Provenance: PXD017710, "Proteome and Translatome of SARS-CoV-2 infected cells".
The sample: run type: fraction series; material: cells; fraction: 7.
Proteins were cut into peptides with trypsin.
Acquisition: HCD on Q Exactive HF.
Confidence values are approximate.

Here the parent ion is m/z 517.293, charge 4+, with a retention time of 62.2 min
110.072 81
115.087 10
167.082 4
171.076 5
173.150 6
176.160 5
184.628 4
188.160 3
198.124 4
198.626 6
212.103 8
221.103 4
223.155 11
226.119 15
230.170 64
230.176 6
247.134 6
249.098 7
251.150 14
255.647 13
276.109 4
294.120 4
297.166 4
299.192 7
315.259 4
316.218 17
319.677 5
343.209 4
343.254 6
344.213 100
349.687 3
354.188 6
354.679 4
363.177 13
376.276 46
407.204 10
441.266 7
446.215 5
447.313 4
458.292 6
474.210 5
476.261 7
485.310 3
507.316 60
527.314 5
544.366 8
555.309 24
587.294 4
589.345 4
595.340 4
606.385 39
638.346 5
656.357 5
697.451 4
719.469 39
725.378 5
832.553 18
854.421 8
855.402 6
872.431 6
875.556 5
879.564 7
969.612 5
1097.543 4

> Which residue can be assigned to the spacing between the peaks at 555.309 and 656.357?
Taking the difference yields 101.048, in agreement with threonine (T), residue mass 101.048.

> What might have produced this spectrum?
1) (tmt)-NPNTSEPQHLLVMK(tmt) - 0.99

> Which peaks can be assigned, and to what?
H immonium	110.072
int PQ-CO	198.124
int PN	212.103
int HL-CO	223.155
int PQ	226.119
whole tag	230.170
int HL	251.150
a1	316.218
b1	344.213
int PQH	363.177
y1	376.276
b2	441.266
int PQHL	476.261
y6²⁺	485.310
y2	507.316
a3	527.314
b3	555.309
int PQHLL	589.345
y3	606.385
b4-H2O	638.346
b4	656.357
y4	719.469
b5-H2O	725.378
y5	832.553
b6-H2O	854.421
b6-NH3	855.402
b6	872.431
y6	969.612
b8	1097.543

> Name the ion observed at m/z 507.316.
Peak m/z 507.316 -> y2: the last 2 residues (MK), charge 1+.

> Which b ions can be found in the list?
b1, b2, b3, b4, b6 and b8.

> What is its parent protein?
Sodium/potassium-transporting ATPase subunit alpha-1 (ATP1A1, P05023), residues 495 to 508.